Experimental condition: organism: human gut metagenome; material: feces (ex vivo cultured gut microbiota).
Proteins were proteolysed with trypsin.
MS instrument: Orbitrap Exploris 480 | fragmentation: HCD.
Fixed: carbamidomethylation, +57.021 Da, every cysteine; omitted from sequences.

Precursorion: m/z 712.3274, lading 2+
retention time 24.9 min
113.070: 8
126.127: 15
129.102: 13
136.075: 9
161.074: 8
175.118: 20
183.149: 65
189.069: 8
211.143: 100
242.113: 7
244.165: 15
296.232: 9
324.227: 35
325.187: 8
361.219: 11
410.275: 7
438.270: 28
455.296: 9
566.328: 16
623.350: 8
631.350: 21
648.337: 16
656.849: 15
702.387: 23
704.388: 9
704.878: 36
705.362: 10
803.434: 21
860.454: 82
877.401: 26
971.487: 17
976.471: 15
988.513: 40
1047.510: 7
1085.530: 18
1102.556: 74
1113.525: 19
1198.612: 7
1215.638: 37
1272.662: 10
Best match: GMSTAVGDEGGFAPK
Confidence: 90%
Modifications: none; Formula: C60H94N16O22S; Calculated monoisotopic mass: 1422.6449 Da; Precursor mass error: -3.3 ppm; Bond coverage: 5 of 14; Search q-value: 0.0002; Neutral mass: 1422.640 Da
Fragment assignments:
129.10  y1-18
161.07  a2
189.07  b2
244.17  y2
877.40  y9
976.47  y10
1047.51  y11